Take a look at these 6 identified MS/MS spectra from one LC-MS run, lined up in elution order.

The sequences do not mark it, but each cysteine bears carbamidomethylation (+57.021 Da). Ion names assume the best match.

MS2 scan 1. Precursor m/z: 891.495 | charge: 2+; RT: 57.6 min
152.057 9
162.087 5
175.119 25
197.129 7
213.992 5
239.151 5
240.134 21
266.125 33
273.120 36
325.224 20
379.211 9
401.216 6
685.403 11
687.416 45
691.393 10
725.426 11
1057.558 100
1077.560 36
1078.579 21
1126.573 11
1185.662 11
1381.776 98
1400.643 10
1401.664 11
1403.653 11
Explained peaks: 175.12 y1 +R; 687.42 y7; 1057.56 y11; 1185.66 y12 +K; 1381.78 y14 +PV; 691.39 y14++; 273.12 b3 +SGQ; 401.22 b4 +K; 725.43 b7 +PVK; 1077.56 b11-H2O; 197.13 internal PV; 325.22 internal KPV
Possible sequences: {"SGQKPVKPSADGLLASAR": "90%"}
Modifications: none; Elemental formula: C76H132N24O25; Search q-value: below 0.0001; Protein's organism: Ruegeria pomeroyi

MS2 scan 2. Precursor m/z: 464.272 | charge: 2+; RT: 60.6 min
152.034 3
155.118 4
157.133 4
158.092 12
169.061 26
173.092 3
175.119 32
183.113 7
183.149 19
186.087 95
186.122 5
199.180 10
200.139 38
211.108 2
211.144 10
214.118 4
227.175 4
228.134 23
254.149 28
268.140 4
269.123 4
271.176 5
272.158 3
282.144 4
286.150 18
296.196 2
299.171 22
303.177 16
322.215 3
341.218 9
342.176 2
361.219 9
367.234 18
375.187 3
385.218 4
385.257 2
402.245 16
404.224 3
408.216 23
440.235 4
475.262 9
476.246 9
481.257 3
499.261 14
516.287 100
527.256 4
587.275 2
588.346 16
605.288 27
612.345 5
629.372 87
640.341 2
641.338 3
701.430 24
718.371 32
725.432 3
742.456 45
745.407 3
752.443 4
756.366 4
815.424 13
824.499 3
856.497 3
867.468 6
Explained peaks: 175.12 y1 +R; 303.18 y2 +Q; 402.25 y3 +V; 516.29 y4 +N; 629.37 y5 +L; 742.46 y6 +L; 856.50 y7 +N; 186.09 b2 +AN; 299.17 b3 +L; 286.15 y2-NH3; 385.22 y3-NH3; 499.26 y4-NH3; 612.35 y5-NH3; 725.43 y6-NH3; 169.06 b2-NH3; 282.14 b3-NH3; 158.09 a2; 271.18 a3; 186.12 internal NV-CO; 199.18 internal LL-CO; 200.14 internal NL-CO; 214.12 internal NV; 227.18 internal LL; 228.13 internal NL; 341.22 internal NLL; 342.18 internal NVQ
Possible sequences: {"ANLLNVQR": "99%"}
Modifications: none; Elemental formula: C39H70N14O12; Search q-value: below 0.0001; Protein's organism: Ruegeria pomeroyi
Probable co-eluting peptide: LPLEDVSR/2 at m/z 464.76, with 211.14 b2; 361.22 y3; 476.25 y4; 605.29 y5; 718.37 y6; 815.42 y7

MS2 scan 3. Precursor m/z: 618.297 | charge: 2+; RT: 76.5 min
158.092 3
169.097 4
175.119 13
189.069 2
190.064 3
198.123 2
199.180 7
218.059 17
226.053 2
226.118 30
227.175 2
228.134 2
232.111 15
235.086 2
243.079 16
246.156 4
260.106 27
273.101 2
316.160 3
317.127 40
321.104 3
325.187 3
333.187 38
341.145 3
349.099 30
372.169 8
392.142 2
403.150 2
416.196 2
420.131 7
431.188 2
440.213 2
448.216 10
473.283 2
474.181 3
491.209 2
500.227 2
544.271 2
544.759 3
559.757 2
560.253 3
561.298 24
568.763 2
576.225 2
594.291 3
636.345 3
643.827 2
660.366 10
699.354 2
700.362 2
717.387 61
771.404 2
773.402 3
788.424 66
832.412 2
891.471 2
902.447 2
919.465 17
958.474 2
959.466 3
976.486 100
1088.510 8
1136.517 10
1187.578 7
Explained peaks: 175.12 y1 +R; 246.16 y2 +A; 333.19 y3 +S; 448.22 y4 +D; 561.30 y5 +L; 660.37 y6 +V; 717.39 y7 +G; 788.42 y8 +A; 919.47 y9 +M; 976.49 y10 +G; 1136.52 y11 +C; 568.76 y11++; 260.11 b2 +VC; 317.13 b3 +G; 576.23 b6 +MAG; 158.09 y1-NH3; 316.16 y3-NH3; 431.19 y4-NH3; 544.27 y5-NH3; 700.36 y7-NH3; 771.40 y8-NH3; 902.45 y9-NH3; 958.47 y10-H2O; 959.47 y10-NH3; 559.76 y11-H2O++; 560.25 y11-NH3++; 232.11 a2; 189.07 internal GM; 190.06 internal CG-CO; 218.06 internal CG; 228.13 internal AGV; 349.10 internal CGM
Possible sequences: {"VCGMAGVLDSAR": "99%"}
Modifications: only the fixed ones; Elemental formula: C49H86N16O17S2; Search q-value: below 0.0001; Protein's organism: Ruegeria pomeroyi
Probable co-eluting peptide: ILDPQVVGEEHYQVAR/3 at m/z 618.32, with 227.18 b2; 473.28 y4; 636.35 y5; 773.40 y6; 1088.51 y9; 1187.58 y10

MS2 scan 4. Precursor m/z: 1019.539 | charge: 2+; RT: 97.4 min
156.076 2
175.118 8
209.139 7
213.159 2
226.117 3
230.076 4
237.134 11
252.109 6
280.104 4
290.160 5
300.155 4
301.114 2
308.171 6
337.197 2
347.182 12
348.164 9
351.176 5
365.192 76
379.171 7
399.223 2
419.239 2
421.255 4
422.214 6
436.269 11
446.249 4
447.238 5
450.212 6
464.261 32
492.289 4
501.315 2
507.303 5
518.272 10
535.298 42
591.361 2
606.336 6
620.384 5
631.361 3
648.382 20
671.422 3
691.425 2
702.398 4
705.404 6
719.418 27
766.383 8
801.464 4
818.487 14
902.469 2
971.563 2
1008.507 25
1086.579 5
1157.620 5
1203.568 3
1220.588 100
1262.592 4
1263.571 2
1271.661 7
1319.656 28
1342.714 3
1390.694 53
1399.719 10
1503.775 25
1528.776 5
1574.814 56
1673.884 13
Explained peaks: 175.12 y1 +R; 766.38 y7; 1008.51 y9 +LE; 1220.59 y11 +PD; 1319.66 y12 +V; 1390.69 y13 +A; 1503.78 y14 +I; 1574.81 y15 +A; 1673.88 y16 +V; 365.19 b3 +LNH; 464.26 b4 +V; 535.30 b5 +A; 648.38 b6 +I; 719.42 b7 +A; 818.49 b8 +V; 1203.57 y11-NH3; 347.18 b3-H2O; 348.16 b3-NH3; 446.25 b4-H2O; 447.24 b4-NH3; 518.27 b5-NH3; 631.36 b6-NH3; 702.40 b7-NH3; 801.46 b8-NH3; 337.20 a3; 436.27 a4; 507.30 a5; 620.38 a6; 691.43 a7; 209.14 internal HV-CO; 237.13 internal HV; 252.11 internal NH; 308.17 internal HVA; 351.18 internal NHV; 421.26 internal HVAI; 422.21 internal NHVA
Possible sequences: {"LNHVAIAVPDLEAASAQYR": "98%"}
Modifications: none; Elemental formula: C90H144N26O28; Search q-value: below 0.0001; Protein's organism: Ruegeria pomeroyi

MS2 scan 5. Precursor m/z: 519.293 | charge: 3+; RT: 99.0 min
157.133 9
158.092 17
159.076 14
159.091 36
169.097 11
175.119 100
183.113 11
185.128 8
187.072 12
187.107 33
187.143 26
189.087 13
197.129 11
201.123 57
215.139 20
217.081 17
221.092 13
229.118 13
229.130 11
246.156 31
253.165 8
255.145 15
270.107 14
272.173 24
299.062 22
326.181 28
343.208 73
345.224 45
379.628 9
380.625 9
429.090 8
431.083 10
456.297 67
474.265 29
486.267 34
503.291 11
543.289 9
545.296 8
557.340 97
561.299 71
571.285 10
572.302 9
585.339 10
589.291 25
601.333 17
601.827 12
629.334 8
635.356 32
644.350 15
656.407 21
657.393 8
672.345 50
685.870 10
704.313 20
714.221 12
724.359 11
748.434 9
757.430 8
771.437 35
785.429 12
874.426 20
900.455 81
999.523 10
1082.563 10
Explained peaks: 175.12 y1 +R; 246.16 y2 +A; 343.21 y3 +P; 456.30 y4 +L; 557.34 y5 +T; 656.41 y6 +V; 771.44 y7 +D; 486.27 b4; 672.35 b5 +W; 785.43 b6 +L; 900.46 b7 +D; 999.52 b8 +V; 158.09 y1-NH3; 229.13 y2-NH3; 326.18 y3-NH3; 253.17 b2-NH3; 1082.56 b9-H2O; 644.35 a5; 757.43 a6; 169.10 internal PA; 183.11 internal VT-H2O; 187.14 internal TL-CO; 189.09 internal SE-CO; 197.13 internal TL-H2O; 201.12 internal VT; 215.14 internal TL; 217.08 internal SE; 229.12 internal LD; 159.09 Imm-W
Possible sequences: {"LRSEWLDVTLPAR": "99%"}
Modifications: none; Elemental formula: C70H114N20O20; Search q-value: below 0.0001; Protein's organism: Ruegeria pomeroyi

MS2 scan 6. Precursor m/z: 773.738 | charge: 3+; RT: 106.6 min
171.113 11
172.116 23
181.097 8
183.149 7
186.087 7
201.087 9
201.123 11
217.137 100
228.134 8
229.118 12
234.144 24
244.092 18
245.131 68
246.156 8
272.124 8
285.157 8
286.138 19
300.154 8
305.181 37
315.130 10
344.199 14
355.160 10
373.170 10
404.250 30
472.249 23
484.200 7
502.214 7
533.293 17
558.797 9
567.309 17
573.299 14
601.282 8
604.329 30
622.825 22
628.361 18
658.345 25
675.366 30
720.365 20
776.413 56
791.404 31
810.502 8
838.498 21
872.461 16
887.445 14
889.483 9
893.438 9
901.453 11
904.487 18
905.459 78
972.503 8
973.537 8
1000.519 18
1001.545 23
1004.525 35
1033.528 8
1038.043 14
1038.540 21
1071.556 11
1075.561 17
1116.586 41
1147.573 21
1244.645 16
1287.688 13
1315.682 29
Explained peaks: 234.14 y2 +SK; 305.18 y3 +A; 404.25 y4 +V; 533.29 y5 +E; 604.33 y6 +A; 675.37 y7 +A; 776.41 y8 +T; 905.46 y9 +E; 1004.53 y10 +V; 1075.56 y11 +A; 1038.04 y19++; 245.13 b2 +ML; 344.20 b3 +V; 628.36 b5 +QR; 838.50 b7 +PI; 1116.59 b9 +YD; 558.80 b9++; 1244.65 b10 +Q; 622.83 b10++; 1315.68 b11 +A; 658.35 b11++; 887.45 y9-H2O; 217.14 a2; 810.50 a7; 1287.69 a11; 171.11 internal AV; 201.09 internal AE; 201.12 internal VE-CO; 228.13 internal VQ; 229.12 internal VE; 244.09 internal DQ; 272.12 internal AAE; 300.15 internal AVE; 315.13 internal DQA; 373.17 internal ETAA; 1038.54 y19++ isotope
Possible sequences: {"MLVQRPIYDQAVETAAEVASK": "99%"}
Modifications: none; Elemental formula: C101H167N27O33S; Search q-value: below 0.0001; Protein's organism: Ruegeria pomeroyi
Probable co-eluting peptide: GDIINELAFTPEAR/2 at m/z 773.40, with 246.16 y2; 286.14 b3; 472.25 y4; 573.30 y5; 720.37 y6; 791.40 y7; 904.49 y8; 1033.53 y9; 1147.57 y10

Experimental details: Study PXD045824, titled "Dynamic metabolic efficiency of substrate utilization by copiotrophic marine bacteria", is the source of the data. Species listed for the study: Alteromonas macleodii and Ruegeria pomeroyi DSS-3. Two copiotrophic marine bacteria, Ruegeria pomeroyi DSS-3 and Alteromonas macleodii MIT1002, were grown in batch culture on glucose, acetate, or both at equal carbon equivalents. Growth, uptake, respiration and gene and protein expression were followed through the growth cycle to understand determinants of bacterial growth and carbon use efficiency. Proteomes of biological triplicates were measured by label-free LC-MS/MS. Sample conditions: strain: DSS-3; material: cells; medium: acetate. Cleaved with trypsin. Run on Orbitrap Fusion.